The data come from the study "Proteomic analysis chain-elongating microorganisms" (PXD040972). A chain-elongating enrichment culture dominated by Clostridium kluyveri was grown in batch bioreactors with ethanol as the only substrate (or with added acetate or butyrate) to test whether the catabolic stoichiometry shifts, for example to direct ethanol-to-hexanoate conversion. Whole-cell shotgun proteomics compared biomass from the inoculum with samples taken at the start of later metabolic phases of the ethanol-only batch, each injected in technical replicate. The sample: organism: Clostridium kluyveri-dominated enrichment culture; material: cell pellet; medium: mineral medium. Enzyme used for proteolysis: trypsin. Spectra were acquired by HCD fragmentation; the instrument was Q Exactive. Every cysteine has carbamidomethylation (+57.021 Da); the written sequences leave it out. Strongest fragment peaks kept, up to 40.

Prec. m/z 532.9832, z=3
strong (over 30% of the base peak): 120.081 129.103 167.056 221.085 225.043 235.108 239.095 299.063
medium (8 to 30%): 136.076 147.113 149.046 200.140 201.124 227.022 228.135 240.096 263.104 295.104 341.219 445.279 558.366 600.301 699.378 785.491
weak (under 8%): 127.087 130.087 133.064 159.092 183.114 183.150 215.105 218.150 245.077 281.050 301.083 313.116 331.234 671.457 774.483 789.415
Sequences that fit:
  LNKEDVINILNLAK	99%
Formula: C71H125N19O22; Theoretical neutral mass: 1595.9247 Da; Precursor error: +1.9 ppm; Cleavages seen: 9 of 13; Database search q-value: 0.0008; Precursor neutral mass: 1595.928 Da; Order taken from the database: L1-N2, K3-D5, N8-I9
Identified fragments:
y1: 147.113
y2: 218.150
y3: 331.234
y4: 445.279
y5: 558.366
y7: 785.491
b2: 228.135
b5: 600.301
b6: 699.378
y1-H2O: 129.103
y1-NH3: 130.087
y2-NH3: 201.124
a2: 200.140
internal INI: 341.219